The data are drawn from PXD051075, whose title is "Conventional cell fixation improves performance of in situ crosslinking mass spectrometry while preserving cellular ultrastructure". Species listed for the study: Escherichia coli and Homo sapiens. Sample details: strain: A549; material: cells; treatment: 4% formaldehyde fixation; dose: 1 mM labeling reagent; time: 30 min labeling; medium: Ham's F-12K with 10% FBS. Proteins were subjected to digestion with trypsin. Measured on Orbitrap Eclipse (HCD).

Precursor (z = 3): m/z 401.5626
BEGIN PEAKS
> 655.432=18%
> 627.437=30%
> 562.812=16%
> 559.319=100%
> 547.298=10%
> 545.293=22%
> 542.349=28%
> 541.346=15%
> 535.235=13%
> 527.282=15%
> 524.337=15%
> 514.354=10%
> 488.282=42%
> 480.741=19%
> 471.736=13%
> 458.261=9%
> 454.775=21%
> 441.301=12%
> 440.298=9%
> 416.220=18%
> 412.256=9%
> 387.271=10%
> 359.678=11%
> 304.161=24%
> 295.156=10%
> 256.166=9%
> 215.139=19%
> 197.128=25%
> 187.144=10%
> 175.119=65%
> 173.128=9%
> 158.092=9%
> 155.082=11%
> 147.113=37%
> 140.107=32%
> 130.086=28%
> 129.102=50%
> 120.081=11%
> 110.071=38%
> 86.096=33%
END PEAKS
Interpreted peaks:
- 175.12: y1
- 304.16: y2
- 488.28: y3
- 559.32: y4
- 458.26: b4
- 545.29: b5
- 158.09: y1-NH3
- 527.28: b5-H2O
- 86.10: Imm-L/I
Candidate: KTLDSVAK(prop)ER
Assignment confidence: 90%
Modifications: propionylation on K8; Formula: C51H91N15O18; Error: -0.6 ppm; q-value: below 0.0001; From protein: Prelamin-A/C (LMNA, P02545); Location: 90-99; Protein's organism: Homo sapiens; Measured neutral mass: 1201.666 Da; Residues the ladder does not order: K1-D4